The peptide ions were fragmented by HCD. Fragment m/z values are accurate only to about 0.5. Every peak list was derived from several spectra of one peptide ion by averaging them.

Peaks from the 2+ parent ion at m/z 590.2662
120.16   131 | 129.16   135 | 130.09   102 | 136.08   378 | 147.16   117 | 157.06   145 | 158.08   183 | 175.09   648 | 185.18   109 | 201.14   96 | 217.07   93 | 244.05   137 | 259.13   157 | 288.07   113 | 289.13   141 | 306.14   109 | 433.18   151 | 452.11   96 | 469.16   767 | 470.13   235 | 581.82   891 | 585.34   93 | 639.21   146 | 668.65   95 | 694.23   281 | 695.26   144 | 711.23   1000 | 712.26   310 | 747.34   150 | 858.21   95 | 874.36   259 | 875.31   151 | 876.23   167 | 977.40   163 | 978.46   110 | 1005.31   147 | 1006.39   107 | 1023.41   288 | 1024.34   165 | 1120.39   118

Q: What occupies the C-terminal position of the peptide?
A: It is arginine (R).

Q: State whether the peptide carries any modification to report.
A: No modification to report.

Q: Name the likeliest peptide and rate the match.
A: RFEYDYMR
Confidence: almost certain
Competing matches: none

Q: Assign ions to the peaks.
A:
120.16 → imm F
129.16 → a1
136.08 → imm Y
157.06 → y1-H2O
158.08 → y1-NH3
175.09 → y1
288.07 → y2-H2O
289.13 → y2-NH3
306.14 → y2
433.18 → b3
452.11 → y3-NH3
469.16 → y3
470.13 → y3 isotope
694.23 → b5-NH3
695.26 → b5-NH3 isotope
711.23 → b5
712.26 → b5 isotope
747.34 → y5
874.36 → b6
875.31 → b6 isotope
876.23 → y6
977.40 → a7
1005.31 → b7
1023.41 → y7
1024.34 → y7 isotope

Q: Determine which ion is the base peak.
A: Peak at m/z 711.23, assigned b5: the first 5 residues (RFEYD), charge 1+.